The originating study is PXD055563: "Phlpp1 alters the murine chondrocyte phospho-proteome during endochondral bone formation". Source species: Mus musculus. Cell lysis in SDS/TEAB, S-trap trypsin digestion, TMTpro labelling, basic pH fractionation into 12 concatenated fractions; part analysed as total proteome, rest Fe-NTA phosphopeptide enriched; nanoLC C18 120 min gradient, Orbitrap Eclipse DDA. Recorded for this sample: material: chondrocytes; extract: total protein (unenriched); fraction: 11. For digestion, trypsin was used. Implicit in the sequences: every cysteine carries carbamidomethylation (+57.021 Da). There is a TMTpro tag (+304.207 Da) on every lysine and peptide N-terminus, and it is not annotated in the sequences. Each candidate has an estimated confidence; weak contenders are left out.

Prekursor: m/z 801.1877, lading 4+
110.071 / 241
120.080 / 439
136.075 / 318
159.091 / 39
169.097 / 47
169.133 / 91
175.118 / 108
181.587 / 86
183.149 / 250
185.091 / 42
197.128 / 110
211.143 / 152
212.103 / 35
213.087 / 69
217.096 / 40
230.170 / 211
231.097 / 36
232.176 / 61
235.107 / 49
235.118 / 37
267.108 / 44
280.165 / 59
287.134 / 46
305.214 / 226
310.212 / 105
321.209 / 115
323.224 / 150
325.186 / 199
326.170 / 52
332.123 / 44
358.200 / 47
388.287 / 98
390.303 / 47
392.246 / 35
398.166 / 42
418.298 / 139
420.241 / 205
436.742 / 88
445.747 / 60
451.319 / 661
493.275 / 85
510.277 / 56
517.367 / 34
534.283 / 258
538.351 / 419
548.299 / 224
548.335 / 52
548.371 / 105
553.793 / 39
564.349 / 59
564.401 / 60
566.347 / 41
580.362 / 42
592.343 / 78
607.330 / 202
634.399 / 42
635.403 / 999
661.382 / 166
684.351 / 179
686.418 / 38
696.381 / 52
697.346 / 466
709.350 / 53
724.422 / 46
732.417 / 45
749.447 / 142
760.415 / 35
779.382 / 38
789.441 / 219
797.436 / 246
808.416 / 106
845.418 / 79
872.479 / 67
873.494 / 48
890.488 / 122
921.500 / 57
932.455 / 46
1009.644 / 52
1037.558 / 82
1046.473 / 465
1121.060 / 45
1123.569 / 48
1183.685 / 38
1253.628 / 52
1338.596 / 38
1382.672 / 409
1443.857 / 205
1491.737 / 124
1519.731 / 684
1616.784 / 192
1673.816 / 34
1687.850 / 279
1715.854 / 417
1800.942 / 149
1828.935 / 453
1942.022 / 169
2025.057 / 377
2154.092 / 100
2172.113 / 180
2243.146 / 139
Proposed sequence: DQLQTFSEEHPVLLTEAPLNPSK
Assignment confidence: 0.99
Close rivals: none in contention
Chemical formula: C131[13C]14H231N31[15N]4O45 | Precursor mass error: +0.1 ppm | Cleavages seen: 19 of 22 | Taxon: Mus musculus | Observed mass: 3200.722 Da | Stretches of unproven order: S7-E8, T15-E16, P18-L19
Fragment matches: H immonium (110.071) | F immonium (120.080) | int. AP (169.097) | int. PV-CO (169.133) | int. PL-CO (183.149) | int. PS (185.091) | int. PV (197.128) | int. PL (211.143) | int. NP (212.103) | int. TE-H2O (213.087) | int. FS-H2O (217.096) | int. TE (231.097) | int. FS (235.107) | int. HP (235.118) | int. EH (267.108) | cleaved tag (305.214) | int. PVL (310.212) | int. PLN (325.186) | a1 (392.246) | b1 (420.241) | y1 (451.319) | y2 (538.351) | b2 (548.299) | y3 (635.403) | b3 (661.382) | y22++++ (696.381) | y4-NH3 (732.417) | y4 (749.447) | b4 (789.441) | b5-H2O (872.479) | b5 (890.488) | b6 (1037.558) | b8 (1253.628) | b9 (1382.672) | a10 (1491.737) | b10 (1519.731) | b11 (1616.784) | a12 (1687.850) | b12 (1715.854) | a13 (1800.942) | b13 (1828.935) | b14 (1942.022) | b15-H2O (2025.057) | b16-H2O (2154.092) | b16 (2172.113) | b17 (2243.146)